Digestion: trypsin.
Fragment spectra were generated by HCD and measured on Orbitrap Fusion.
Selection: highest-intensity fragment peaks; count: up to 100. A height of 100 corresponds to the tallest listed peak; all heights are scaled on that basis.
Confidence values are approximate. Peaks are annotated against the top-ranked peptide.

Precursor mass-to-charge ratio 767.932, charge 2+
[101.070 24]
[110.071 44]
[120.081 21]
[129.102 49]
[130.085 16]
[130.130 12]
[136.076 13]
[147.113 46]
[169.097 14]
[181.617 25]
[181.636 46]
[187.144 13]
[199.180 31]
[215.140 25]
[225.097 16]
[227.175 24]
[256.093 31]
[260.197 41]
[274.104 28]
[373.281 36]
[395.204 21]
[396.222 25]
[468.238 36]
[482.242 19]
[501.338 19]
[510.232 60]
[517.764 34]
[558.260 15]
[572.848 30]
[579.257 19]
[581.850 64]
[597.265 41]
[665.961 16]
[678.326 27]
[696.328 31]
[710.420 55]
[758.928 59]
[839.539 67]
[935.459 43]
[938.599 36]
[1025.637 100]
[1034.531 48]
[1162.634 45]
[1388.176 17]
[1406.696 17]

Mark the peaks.
y1 +K	147.113
y2 +L	260.197
y3 +L	373.281
y4 +Q	501.338
y8	839.539
y9 +V	938.599
y10 +S	1025.637
y11^2 +H	581.850
y14^2 +TGV	710.420
b3 +DTG	274.104
b5 +VH	510.232
b6 +S	597.265
b7 +V	696.328
b10 +APA	935.459
b10^2	468.238
b11 +V	1034.531
b11^2	517.764
y1-18	129.102
y1-17	130.085
y11-18^2	572.848
b3-18	256.093
b6-18	579.257
b7-18	678.326
prec-18^2	758.928
internal-AP	169.097
internal-LL-28	199.180
internal-HS	225.097
internal-LL	227.175
internal-TGVH	395.204
internal-PAVQ	396.222
immonium Q	101.070
immonium H	110.071

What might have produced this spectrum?
DTGVHSVAPAVQLLK (confidence 98%)

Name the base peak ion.
The identity of the m/z 1025.637 peak is y10: the last 10 residues (SVAPAVQLLK), charge 1+.